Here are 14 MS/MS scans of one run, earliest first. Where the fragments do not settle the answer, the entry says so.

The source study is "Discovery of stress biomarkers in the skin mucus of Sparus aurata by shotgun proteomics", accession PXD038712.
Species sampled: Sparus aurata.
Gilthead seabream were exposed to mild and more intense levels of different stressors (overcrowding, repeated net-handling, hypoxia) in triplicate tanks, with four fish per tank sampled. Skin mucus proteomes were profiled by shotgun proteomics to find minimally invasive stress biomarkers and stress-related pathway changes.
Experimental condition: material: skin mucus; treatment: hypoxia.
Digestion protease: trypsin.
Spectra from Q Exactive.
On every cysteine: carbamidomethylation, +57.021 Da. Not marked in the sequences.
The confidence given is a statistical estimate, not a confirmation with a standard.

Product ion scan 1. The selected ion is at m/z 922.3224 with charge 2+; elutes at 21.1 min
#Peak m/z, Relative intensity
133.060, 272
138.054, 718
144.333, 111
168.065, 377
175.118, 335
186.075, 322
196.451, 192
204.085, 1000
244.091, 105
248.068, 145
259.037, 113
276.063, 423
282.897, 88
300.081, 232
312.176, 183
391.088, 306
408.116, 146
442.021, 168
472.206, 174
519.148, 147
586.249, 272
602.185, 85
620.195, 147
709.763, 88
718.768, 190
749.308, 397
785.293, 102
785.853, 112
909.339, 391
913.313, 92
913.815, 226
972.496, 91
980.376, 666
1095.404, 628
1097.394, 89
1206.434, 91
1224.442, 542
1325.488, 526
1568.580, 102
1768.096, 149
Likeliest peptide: unassigned

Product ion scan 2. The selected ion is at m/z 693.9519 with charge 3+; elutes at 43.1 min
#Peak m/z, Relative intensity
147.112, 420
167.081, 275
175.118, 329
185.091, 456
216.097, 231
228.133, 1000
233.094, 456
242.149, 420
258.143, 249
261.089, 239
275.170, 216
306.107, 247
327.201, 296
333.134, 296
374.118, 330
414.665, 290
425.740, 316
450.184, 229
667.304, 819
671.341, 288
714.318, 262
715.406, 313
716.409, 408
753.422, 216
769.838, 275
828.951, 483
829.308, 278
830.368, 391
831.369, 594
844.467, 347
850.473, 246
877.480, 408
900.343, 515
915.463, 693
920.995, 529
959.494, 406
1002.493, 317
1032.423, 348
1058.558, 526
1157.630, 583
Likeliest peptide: unassigned

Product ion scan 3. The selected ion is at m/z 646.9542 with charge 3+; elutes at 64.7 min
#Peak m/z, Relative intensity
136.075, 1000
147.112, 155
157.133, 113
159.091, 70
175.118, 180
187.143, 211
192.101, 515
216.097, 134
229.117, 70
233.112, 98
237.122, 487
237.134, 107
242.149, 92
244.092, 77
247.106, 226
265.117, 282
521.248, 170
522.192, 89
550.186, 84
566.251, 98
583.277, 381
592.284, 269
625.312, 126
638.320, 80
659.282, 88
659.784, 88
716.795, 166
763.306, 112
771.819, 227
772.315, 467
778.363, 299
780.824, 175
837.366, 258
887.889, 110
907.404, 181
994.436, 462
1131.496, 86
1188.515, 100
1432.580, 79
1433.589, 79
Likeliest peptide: no peptide assigned

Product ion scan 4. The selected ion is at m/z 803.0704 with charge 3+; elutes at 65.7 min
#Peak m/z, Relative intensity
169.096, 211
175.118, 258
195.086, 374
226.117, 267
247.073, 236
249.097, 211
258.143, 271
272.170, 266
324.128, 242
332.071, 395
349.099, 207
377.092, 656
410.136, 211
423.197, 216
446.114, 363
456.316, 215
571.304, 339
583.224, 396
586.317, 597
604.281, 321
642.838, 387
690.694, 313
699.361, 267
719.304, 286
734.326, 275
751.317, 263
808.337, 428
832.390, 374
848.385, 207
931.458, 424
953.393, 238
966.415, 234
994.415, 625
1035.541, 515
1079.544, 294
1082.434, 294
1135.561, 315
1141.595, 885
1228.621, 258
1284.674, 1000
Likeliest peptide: no confident match

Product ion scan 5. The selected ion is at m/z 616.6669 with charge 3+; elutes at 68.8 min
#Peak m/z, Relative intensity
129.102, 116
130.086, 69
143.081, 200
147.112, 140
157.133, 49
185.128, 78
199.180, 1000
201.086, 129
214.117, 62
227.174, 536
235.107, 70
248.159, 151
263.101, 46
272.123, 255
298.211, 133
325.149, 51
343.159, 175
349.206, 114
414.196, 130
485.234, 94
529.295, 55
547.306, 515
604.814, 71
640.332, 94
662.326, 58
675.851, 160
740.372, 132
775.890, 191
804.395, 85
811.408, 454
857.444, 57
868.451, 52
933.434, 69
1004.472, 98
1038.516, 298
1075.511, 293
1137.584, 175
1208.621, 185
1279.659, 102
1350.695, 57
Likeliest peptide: no peptide assigned

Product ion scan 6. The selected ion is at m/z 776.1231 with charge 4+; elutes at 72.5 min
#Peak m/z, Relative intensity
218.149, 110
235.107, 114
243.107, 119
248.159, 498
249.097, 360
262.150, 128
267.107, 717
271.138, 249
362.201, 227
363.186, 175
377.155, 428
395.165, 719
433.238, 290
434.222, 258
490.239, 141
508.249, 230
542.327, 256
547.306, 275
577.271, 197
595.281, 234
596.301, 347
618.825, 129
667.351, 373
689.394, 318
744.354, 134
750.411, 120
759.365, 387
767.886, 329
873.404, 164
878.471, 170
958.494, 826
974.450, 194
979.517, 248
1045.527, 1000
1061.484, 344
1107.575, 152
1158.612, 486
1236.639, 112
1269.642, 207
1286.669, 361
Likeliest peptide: none found
A peptide near this m/z would explain some peaks: EHQISPGDFPNLAK [z=2] - y2 = 218.149, b2 = 267.107, b3 = 395.165, b4 = 508.249, y5 = 542.327, b5 = 595.281, y6 = 689.394, y9 = 958.494, y10 = 1045.527, y11 = 1158.612, y12 = 1286.669

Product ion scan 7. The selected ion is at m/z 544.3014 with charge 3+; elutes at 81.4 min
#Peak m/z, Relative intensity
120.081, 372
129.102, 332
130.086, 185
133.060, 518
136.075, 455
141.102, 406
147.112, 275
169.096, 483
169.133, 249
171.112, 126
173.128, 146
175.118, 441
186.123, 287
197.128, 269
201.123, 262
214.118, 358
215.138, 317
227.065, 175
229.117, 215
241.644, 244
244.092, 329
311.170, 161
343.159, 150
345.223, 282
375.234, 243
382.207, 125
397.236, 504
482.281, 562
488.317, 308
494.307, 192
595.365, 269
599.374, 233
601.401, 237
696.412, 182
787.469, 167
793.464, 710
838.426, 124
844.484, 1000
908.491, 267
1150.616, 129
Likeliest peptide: unassigned

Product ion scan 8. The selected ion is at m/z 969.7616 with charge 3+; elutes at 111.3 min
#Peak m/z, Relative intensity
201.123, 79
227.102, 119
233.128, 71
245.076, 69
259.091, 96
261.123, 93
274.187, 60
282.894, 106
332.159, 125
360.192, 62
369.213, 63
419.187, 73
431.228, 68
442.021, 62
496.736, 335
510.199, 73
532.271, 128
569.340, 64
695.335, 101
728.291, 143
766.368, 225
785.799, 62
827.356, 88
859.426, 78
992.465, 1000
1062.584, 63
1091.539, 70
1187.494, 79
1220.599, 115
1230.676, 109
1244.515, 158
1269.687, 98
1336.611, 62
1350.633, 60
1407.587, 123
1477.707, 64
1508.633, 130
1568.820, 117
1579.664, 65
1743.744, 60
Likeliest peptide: unidentified

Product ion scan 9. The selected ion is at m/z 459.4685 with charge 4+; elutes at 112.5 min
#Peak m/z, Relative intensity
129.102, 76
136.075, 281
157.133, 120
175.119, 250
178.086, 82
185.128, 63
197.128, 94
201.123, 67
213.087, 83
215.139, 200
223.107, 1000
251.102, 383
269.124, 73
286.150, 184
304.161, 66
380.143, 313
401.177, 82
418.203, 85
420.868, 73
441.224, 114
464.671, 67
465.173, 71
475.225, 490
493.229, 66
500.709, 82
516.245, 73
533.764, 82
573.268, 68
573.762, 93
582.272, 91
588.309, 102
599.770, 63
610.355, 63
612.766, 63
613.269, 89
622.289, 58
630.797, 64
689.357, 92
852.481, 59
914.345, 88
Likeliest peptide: unknown

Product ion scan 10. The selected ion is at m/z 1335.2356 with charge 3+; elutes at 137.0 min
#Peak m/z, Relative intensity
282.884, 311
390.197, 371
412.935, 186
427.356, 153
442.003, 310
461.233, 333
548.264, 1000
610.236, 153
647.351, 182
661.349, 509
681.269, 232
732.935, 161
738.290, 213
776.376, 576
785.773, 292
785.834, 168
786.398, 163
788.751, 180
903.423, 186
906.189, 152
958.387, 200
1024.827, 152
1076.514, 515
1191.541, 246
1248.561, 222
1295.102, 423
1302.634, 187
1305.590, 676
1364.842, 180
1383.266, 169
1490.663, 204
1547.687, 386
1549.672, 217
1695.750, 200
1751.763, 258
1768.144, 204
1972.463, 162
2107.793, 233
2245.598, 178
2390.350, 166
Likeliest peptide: no reliable match

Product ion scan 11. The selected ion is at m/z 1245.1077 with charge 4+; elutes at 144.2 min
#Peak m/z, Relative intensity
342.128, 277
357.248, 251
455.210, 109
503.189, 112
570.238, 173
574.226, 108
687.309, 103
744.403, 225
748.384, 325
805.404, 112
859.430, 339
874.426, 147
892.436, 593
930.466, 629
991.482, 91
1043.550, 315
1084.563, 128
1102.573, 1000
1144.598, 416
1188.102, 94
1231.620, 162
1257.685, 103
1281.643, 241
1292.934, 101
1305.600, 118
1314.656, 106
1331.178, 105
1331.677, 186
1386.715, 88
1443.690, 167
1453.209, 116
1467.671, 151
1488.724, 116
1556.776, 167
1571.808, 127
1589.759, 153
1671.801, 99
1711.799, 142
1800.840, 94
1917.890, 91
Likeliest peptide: unidentified

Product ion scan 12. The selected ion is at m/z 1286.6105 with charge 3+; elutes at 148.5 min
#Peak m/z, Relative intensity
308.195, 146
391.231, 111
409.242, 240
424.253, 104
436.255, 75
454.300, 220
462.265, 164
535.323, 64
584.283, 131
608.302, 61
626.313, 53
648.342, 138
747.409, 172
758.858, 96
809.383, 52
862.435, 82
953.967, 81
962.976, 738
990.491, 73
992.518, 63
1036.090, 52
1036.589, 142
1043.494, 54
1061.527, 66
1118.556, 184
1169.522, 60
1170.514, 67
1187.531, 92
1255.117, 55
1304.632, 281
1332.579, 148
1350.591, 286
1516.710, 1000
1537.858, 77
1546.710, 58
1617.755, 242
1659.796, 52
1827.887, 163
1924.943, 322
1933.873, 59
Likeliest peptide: unidentified

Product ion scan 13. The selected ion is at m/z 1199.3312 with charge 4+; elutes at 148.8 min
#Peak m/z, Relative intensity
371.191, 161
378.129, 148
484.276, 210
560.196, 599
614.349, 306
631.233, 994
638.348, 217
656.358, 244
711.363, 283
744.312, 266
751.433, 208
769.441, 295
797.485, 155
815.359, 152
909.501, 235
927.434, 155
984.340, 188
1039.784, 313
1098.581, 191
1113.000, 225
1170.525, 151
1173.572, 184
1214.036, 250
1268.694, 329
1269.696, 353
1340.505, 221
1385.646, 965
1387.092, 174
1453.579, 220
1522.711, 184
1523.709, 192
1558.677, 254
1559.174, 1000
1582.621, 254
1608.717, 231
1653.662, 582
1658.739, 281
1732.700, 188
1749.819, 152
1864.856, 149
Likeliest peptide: unknown

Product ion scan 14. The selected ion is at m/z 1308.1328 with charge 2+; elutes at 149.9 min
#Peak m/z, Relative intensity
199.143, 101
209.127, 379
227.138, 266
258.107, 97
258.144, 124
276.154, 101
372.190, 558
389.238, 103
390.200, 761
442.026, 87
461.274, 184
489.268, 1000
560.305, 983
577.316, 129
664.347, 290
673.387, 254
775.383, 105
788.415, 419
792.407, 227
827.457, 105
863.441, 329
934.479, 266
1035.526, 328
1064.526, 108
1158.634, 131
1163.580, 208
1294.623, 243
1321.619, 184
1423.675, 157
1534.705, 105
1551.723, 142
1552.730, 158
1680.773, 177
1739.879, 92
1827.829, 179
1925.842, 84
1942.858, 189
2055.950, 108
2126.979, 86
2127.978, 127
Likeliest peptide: no confident match